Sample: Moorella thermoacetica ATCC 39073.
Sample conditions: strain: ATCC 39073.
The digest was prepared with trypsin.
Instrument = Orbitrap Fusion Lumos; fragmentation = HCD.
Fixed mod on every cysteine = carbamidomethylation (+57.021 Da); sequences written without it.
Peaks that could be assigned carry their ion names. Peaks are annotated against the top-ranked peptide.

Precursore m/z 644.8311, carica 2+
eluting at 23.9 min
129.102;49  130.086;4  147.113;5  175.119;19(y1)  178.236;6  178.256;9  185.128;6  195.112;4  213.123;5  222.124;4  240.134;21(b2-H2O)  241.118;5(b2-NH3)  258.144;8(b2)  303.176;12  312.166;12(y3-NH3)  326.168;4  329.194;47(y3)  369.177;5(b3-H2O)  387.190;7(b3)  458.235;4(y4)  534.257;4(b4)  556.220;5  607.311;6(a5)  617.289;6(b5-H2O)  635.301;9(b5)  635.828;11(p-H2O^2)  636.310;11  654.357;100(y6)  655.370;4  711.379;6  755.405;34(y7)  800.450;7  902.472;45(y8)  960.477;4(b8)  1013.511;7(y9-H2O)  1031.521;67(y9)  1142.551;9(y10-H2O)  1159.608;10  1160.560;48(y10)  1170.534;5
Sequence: KEEFTPVEPGR
Probability correct: 99%
Theoretical neutral mass: 1287.6459 Da; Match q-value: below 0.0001; Neutral mass: 1287.648 Da; Residues whose order the peaks leave open: P6-V7, P9-G10